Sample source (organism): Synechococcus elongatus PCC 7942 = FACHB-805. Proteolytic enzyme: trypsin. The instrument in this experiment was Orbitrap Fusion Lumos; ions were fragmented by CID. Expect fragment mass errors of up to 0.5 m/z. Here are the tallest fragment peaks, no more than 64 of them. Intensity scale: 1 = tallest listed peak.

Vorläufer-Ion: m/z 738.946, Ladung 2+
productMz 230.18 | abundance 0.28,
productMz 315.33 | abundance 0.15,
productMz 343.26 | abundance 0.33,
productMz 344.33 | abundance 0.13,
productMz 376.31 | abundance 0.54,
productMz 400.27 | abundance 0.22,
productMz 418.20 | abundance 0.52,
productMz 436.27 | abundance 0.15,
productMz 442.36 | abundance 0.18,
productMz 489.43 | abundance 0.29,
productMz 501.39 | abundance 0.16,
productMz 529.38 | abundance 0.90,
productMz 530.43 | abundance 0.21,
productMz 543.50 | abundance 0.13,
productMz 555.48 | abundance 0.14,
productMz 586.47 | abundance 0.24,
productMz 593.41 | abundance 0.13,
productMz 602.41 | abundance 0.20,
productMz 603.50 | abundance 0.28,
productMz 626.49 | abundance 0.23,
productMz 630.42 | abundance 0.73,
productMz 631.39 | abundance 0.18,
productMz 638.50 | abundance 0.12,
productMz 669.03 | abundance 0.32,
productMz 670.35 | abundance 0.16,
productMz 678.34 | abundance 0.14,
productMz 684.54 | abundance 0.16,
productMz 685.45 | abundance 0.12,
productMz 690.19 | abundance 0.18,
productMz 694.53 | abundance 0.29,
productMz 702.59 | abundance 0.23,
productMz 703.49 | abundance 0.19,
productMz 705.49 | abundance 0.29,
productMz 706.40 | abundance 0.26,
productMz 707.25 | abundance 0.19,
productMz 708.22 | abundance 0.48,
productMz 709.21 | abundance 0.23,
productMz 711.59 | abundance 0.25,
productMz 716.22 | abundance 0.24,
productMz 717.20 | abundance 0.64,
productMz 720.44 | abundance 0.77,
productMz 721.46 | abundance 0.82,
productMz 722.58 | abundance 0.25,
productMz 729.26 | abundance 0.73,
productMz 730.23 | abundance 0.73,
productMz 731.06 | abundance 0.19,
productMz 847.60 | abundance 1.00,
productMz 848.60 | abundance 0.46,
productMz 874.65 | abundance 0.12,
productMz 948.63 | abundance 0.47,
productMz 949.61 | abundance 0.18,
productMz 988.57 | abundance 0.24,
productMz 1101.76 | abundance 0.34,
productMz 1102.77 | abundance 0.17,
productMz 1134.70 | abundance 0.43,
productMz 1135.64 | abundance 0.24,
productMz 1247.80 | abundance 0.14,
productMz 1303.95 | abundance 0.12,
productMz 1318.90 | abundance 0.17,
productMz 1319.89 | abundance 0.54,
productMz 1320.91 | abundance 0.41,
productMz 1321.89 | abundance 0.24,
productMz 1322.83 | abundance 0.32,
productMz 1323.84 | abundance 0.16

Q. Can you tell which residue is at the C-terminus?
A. Lysine [K].

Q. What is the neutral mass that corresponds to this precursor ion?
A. Neutral mass = 2 × (m/z − 1.00728) = 1475.877 Da.

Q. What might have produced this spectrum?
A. (tmt)-LGETPFNIK(tmt)
ID confidence: 0.99

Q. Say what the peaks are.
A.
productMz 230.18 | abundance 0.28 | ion ?,
productMz 315.33 | abundance 0.15 | ion a1,
productMz 343.26 | abundance 0.33 | ion b1,
productMz 344.33 | abundance 0.13 | ion ?,
productMz 376.31 | abundance 0.54 | ion y1,
productMz 400.27 | abundance 0.22 | ion b2,
productMz 418.20 | abundance 0.52 | ion ?,
productMz 436.27 | abundance 0.15 | ion ?,
productMz 442.36 | abundance 0.18 | ion ?,
productMz 489.43 | abundance 0.29 | ion y2,
productMz 501.39 | abundance 0.16 | ion a3,
productMz 529.38 | abundance 0.90 | ion b3,
productMz 530.43 | abundance 0.21 | ion b3 isotope,
productMz 543.50 | abundance 0.13 | ion ?,
productMz 555.48 | abundance 0.14 | ion ?,
productMz 586.47 | abundance 0.24 | ion y3-NH3,
productMz 593.41 | abundance 0.13 | ion ?,
productMz 602.41 | abundance 0.20 | ion a4,
productMz 603.50 | abundance 0.28 | ion y3,
productMz 626.49 | abundance 0.23 | ion ?,
productMz 630.42 | abundance 0.73 | ion b4,
productMz 631.39 | abundance 0.18 | ion b4 isotope,
productMz 638.50 | abundance 0.12 | ion ?,
productMz 669.03 | abundance 0.32 | ion ?,
productMz 670.35 | abundance 0.16 | ion ?,
productMz 678.34 | abundance 0.14 | ion ?,
productMz 684.54 | abundance 0.16 | ion ?,
productMz 685.45 | abundance 0.12 | ion ?,
productMz 690.19 | abundance 0.18 | ion ?,
productMz 694.53 | abundance 0.29 | ion ?,
productMz 702.59 | abundance 0.23 | ion ?,
productMz 703.49 | abundance 0.19 | ion ?,
productMz 705.49 | abundance 0.29 | ion ?,
productMz 706.40 | abundance 0.26 | ion ?,
productMz 707.25 | abundance 0.19 | ion ?,
productMz 708.22 | abundance 0.48 | ion ?,
productMz 709.21 | abundance 0.23 | ion ?,
productMz 711.59 | abundance 0.25 | ion ?,
productMz 716.22 | abundance 0.24 | ion ?,
productMz 717.20 | abundance 0.64 | ion ?,
productMz 720.44 | abundance 0.77 | ion ?,
productMz 721.46 | abundance 0.82 | ion ?,
productMz 722.58 | abundance 0.25 | ion ?,
productMz 729.26 | abundance 0.73 | ion ?,
productMz 730.23 | abundance 0.73 | ion ?,
productMz 731.06 | abundance 0.19 | ion ?,
productMz 847.60 | abundance 1.00 | ion y5,
productMz 848.60 | abundance 0.46 | ion y5 isotope,
productMz 874.65 | abundance 0.12 | ion b6,
productMz 948.63 | abundance 0.47 | ion y6,
productMz 949.61 | abundance 0.18 | ion y6 isotope,
productMz 988.57 | abundance 0.24 | ion b7,
productMz 1101.76 | abundance 0.34 | ion b8,
productMz 1102.77 | abundance 0.17 | ion b8 isotope,
productMz 1134.70 | abundance 0.43 | ion y8,
productMz 1135.64 | abundance 0.24 | ion y8 isotope,
productMz 1247.80 | abundance 0.14 | ion ?,
productMz 1303.95 | abundance 0.12 | ion ?,
productMz 1318.90 | abundance 0.17 | ion ?,
productMz 1319.89 | abundance 0.54 | ion ?,
productMz 1320.91 | abundance 0.41 | ion ?,
productMz 1321.89 | abundance 0.24 | ion ?,
productMz 1322.83 | abundance 0.32 | ion ?,
productMz 1323.84 | abundance 0.16 | ion ?

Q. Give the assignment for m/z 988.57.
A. At m/z 988.57 the ion is b7, which denotes the first 7 residues (LGETPFN), charge 1+.

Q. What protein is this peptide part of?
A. Phycobilisome rod-core linker polypeptide (Synpcc7942_2030, Q31LK9), residues 169 to 177.